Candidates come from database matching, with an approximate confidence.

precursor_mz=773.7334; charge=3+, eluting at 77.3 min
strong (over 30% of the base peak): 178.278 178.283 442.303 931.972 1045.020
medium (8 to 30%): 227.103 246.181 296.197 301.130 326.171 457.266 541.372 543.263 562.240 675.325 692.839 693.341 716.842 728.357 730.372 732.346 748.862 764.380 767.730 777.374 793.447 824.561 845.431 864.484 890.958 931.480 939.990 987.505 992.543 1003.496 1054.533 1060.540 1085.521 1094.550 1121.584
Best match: LSLGFGGHMNAIEGAASFAEVLK, 90%
Formula: C104H163N27O31S
Calculated monoisotopic mass: 2318.1729 Da
Intensity explained: 25%
Backbone bonds with an ion: 7 of 22
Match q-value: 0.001
Protein: Protein YmaB (ymaB, P50619)
Location: 92-114
Species: Bacillus subtilis
Precursor neutral mass: 2318.178 Da
Order taken from the database: L1-L3, G4-A11, S17-K23
Ion assignments: y7 793.45; y8 +A 864.48; y10 +GA 992.54; y11 +E 1121.58; y20 2+ 1003.50; b11 1085.52; b11 2+ 543.26; b14 2+ +IEG 692.84; b15 2+ +A 728.36; y22-H2O 2+ 1094.55; b3-H2O 296.20; parent-H2O 3+ 767.73; b14 2+ 13C 693.34

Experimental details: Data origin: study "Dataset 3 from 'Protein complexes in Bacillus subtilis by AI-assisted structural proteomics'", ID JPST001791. In terms of species, the sample is from Bacillus subtilis subsp. subtilis str. 168. Sample conditions: strain: 168; material: cells, soluble proteome; treatment: in-cell crosslinking with DSSO; extract: crosslinked peptides enriched by cation exchange and size exclusion chromatography. The enzyme used for digestion was trypsin. Measurements were performed with Orbitrap Fusion Lumos as the instrument.